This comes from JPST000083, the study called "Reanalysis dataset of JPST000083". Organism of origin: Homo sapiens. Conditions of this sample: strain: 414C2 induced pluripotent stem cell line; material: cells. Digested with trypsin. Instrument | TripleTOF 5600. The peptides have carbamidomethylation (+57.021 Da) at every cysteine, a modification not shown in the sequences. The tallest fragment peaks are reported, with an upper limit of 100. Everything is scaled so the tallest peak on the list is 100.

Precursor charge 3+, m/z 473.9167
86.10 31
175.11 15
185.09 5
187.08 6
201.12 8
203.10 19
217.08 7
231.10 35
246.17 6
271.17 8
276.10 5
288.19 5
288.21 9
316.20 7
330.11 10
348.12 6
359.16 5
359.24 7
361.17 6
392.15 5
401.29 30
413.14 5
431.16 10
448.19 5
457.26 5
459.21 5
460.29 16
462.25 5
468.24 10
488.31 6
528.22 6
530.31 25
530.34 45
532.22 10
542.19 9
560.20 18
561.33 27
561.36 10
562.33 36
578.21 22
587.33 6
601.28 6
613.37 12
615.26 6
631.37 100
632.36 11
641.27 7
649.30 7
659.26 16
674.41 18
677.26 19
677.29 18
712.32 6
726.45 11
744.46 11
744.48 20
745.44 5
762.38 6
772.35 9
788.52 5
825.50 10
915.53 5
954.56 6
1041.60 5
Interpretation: TEPNSFLTIELR [90%]
PTMs: none
Precursor mass error: -8.6 ppm
Cleavages seen: 5 of 11
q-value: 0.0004
Protein match: Mucin-16 (MUC16, Q8WXI7)
Measured neutral mass: 1418.728 Da
Residues whose order the peaks leave open: T1-E2, P3-F6, I9-E10, L11-R12
Fragment matches: 86.10 is L/I immonium, 203.10 is a2, 231.10 is b2, 271.17 is y2-NH3, 288.21 is y2, 316.20 is y5²⁺, 457.26 is int LTIE, 468.24 is parent-NH3³⁺, 530.34 is y4, 613.37 is y5-H2O, 631.37 is y5, 659.26 is b6-NH3, 726.45 is y6-H2O, 744.46 is y6, 772.35 is b7-NH3